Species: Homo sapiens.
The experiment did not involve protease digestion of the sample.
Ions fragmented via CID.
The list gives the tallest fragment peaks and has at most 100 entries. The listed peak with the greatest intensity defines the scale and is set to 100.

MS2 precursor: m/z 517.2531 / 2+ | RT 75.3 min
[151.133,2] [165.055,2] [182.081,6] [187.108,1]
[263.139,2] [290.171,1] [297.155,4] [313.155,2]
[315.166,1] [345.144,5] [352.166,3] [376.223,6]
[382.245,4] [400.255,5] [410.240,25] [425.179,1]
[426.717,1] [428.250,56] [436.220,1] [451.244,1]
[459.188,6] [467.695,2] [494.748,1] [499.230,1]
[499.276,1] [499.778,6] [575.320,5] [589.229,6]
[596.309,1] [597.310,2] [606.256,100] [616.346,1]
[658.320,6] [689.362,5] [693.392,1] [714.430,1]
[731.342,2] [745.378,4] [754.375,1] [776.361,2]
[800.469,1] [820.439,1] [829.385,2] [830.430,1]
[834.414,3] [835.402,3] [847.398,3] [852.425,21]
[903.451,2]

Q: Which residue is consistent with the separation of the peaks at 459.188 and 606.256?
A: Subtraction gives 147.068, which matches the residue mass of phenylalanine (F) (147.068).

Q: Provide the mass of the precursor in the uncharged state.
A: From (m/z − 1.00728) × 2 we get 1032.492 Da.

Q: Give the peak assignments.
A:
606.256  y4
428.250  b5
410.240  b5-H2O
852.425  b8
182.081  y1
459.188  y3
589.229  y4-NH3
345.144  y2
400.255  a5
575.320  b6
689.362  b7
297.155  b4-H2O
835.402  b8-NH3
834.414  b8-H2O
847.398  y7
776.361  y6
425.179  int FNY
187.108  b2
315.166  b4

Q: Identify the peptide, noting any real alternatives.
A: SVAGIFNYY
Confidence in the match: 99%
Alternative assignments: -